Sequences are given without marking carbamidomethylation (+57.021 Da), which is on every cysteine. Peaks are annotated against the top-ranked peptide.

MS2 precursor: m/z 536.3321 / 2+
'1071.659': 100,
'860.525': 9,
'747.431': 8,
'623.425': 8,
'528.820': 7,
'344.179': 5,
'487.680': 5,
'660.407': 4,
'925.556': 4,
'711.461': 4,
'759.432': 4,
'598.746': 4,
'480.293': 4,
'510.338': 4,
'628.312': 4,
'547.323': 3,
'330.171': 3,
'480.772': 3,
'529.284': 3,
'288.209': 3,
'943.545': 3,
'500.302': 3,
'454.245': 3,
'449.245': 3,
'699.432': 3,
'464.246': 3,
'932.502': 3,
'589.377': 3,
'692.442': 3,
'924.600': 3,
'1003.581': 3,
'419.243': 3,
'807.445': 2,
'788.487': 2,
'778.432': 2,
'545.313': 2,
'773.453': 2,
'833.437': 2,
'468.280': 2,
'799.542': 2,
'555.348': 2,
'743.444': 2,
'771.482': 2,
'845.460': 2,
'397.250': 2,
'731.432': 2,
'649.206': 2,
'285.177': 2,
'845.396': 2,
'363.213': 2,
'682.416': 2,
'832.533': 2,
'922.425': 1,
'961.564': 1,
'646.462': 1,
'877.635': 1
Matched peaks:
397.250: y3 +LHK
510.338: y4 +L
623.425: y5 +L
924.600: y7 +K[+86.0368]S
449.245: b3 +FK[+86.0368]S
788.487: b6 +LLL
925.556: b7 +H
692.442: y6-18
1071.659: prec
Suggested sequence: FK[+86.0368]SLLLHK (confidence 40%)
Measured neutral mass: 1070.650 Da

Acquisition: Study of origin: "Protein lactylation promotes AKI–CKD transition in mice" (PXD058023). Sample source (organism): Mus musculus. The sample: material: kidney. Proteins were subjected to digestion with trypsin. Data were collected on timsTOF Pro. The software merged each recognised isotope cluster into one peak at charge 1.